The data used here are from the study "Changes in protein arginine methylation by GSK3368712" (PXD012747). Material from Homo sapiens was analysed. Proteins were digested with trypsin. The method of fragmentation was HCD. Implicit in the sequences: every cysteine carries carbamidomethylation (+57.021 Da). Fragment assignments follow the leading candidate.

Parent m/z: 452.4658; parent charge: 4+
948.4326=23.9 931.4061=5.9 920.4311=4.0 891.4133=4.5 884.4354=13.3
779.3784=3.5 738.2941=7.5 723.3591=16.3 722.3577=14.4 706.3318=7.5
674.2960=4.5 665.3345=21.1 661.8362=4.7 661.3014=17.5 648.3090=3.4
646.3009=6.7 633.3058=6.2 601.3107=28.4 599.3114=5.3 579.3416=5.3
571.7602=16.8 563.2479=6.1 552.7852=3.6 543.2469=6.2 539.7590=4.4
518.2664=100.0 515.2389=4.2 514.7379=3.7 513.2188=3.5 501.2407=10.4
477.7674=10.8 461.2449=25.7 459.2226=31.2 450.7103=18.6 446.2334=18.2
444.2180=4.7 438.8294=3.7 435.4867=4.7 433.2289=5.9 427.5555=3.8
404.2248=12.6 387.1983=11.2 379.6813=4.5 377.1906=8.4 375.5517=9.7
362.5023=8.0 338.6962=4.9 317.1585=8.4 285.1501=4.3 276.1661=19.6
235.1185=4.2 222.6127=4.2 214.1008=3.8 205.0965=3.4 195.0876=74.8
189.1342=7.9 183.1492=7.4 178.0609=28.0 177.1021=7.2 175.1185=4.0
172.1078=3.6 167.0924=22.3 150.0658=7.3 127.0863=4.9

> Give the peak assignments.
167.0924 [a2], 172.1078 [y1-NH3], 177.1021 [GF-CO internal], 189.1342 [y1], 195.0876 [b2], 205.0965 [GF internal], 222.6127 [y4-NH3 2+], 235.1185 [HP internal], 276.1661 [y2], 362.5023 [b11 3+], 377.1906 [b8 2+], 379.6813 [y15 4+], 387.1983 [y3-NH3], 404.2248 [y3], 444.2180 [y4-NH3], 450.7103 [b9 2+], 461.2449 [y4], 501.2407 [y5-NH3], 514.7379 [b10 2+], 515.2389 [b10 2+ M+1], 518.2664 [y5], 543.2469 [b11 2+], 563.2479 [b12-NH3 2+], 571.7602 [b12 2+], 648.3090 [y6-NH3], 665.3345 [y6], 722.3577 [y7], 779.3784 [y8]

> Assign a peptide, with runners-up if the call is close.
  GHPIPHGGM[Oxidation]QGGFGGQSR[Methyl] - 0.99